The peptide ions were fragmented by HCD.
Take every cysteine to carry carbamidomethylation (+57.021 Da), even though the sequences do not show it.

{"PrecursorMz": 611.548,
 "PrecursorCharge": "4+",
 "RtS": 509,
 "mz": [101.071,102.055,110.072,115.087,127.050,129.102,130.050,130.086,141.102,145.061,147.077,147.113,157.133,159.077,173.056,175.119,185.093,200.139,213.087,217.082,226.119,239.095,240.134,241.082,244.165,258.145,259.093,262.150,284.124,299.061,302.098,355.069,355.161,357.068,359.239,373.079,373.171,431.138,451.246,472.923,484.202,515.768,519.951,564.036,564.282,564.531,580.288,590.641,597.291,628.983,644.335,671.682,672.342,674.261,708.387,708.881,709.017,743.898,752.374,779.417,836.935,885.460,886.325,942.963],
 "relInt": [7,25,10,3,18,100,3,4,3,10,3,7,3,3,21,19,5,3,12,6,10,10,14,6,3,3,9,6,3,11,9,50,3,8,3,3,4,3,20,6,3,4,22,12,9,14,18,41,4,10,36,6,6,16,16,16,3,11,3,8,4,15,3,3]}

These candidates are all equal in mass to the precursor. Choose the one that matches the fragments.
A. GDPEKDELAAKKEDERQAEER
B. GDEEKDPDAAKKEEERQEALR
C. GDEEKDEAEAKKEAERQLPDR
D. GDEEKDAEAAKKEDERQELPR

Which one? B, GDEEKDPDAAKKEEERQEALR. For the b and y ions, the match counts are 3 for A, 20 for B, 11 for C and 10 for D.

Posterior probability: 99%
What each peak is: 590.641 -> y15^3+; 644.335 -> y10^2+; 102.055 -> immonium E; 519.951 -> y13^3+; 173.056 -> b2; 451.246 -> y7^2+; 175.119 -> y1; 580.288 -> y9^2+; 708.387 -> y11^2+; 674.261 -> b6; 885.460 -> y15^2+; 240.134 -> int(EK-18); 213.087 -> int(DP); 743.898 -> y12^2+; 145.061 -> a2; 628.983 -> y16^3+; 302.098 -> b3; 259.093 -> int(EE); 779.417 -> y13^2+; 101.071 -> immonium Q; 241.082 -> int(EE-18); 671.682 -> y17^3+; 185.093 -> int(DP-28); 373.171 -> int(EKD); 515.768 -> y8^2+; 597.291 -> y20^4+; 836.935 -> y14^2+; 284.124 -> int(PDA); 200.139 -> int(AK); 355.161 -> int(PDAA); 258.145 -> int(EK); 359.239 -> y3; 431.138 -> b4; 942.963 -> y16^2+